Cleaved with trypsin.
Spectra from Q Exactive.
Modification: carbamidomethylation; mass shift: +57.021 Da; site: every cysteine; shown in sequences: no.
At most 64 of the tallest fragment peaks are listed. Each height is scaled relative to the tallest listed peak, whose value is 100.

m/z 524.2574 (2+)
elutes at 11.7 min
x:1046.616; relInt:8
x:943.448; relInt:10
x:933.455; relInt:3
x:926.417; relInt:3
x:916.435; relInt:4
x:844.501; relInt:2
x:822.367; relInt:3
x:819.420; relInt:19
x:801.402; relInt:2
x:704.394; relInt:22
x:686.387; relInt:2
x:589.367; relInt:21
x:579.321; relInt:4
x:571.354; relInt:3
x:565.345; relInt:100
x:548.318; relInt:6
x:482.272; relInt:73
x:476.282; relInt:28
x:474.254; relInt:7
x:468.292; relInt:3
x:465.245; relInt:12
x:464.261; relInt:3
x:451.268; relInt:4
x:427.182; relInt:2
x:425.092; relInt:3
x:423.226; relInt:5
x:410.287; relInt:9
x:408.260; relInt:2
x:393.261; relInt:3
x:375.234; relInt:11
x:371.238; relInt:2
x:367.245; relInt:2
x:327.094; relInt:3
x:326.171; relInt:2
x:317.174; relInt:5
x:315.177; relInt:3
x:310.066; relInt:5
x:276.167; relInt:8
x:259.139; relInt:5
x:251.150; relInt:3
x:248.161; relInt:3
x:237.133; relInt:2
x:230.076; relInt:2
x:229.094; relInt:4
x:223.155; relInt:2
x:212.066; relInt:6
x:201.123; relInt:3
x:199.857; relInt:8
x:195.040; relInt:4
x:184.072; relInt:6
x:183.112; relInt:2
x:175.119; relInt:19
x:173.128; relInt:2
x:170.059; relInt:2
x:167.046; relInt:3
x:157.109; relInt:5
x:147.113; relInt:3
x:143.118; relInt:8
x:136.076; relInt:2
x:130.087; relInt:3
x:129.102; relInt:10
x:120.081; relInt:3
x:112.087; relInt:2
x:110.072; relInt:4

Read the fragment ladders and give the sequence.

Precursor record: m/z 524.2574 | charge 2+ | neutral mass 1046.500 Da.

For the y series, read from the C-terminus and start from water plus a proton (19.018):
y1 175.119: +156.101 = R
y2 276.167: +101.048 = T
y3 375.234: +99.067 = V
y4 476.282: +101.048 = T
y5 589.367: +113.085 = L/I
y6 704.394: +115.027 = D
y7 819.420: +115.026 = D
y8 933.455: +114.035 = N
What remains between the final y ion and the whole peptide (MH+)? 114.05 = N

The peptide matched here is NNDDLTVTR; its mass is calculated as 1046.499 Da. The masses do not tell L from I, so that choice is not read from the ladders.

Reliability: 99%
Fragment matches: 175.119 y1; 276.167 y2; 375.234 y3; 476.282 y4; 589.367 y5; 704.394 y6; 819.420 y7; 933.455 y8; 229.094 b2; 157.109 y1-H2O; 259.139 y2-NH3; 571.354 y5-H2O; 686.387 y6-H2O; 801.402 y7-H2O; 916.435 y8-NH3; 212.066 b2-NH3; 327.094 b3-NH3; 112.087 R-NH3 immonium
Likely interfering peptide: RPIDPPPVR [z=2] - 367.245 b3; 371.238 y3; 468.292 y4; 482.272 b4; 565.345 y5; 579.321 b5